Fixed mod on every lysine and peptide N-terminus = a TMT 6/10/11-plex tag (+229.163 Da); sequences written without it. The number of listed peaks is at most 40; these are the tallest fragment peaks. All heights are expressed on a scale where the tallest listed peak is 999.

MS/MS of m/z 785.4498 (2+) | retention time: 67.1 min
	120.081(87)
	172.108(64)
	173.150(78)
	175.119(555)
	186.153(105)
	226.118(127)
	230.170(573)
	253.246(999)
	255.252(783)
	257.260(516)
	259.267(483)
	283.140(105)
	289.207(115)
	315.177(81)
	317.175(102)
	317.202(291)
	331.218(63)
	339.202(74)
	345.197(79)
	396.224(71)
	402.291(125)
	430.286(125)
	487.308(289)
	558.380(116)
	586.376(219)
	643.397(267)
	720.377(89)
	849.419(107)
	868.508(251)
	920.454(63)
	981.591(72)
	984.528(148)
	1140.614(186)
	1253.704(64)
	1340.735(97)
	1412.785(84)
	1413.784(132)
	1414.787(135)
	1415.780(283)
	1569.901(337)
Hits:
* SIGVGPQLIWDR [0.99]
Modified residues: only the fixed ones; Molecular formula: C69[13C]4H117N18[15N]O19; Theoretical neutral mass: 1568.8878 Da; Error: -1.7 ppm; Bonds covered: 8 of 11; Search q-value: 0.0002; Order not fixed by the main ion series: P6-Q7, I9-D11
Peak identities: 175.12 = y1, 984.53 = y8, 1140.61 = y10, 1253.70 = y11, 317.20 = b1, 430.29 = b2, 487.31 = b3, 586.38 = b4, 643.40 = b5, 868.51 = b7, 981.59 = b8, 289.21 = a1, 402.29 = a2, 558.38 = a4, 1569.90 = precursor, 283.14 = internal-GPQ, 339.20 = internal-PQL, 396.22 = internal-GPQL, 230.17 = cleaved tag

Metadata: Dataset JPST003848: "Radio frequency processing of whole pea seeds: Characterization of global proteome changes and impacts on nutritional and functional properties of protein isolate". Taxon: Lathyrus oleraceus subsp. oleraceus. Sample details: material: seed protein isolate. The digestion used trypsin. Instrument for these spectra: Q Exactive.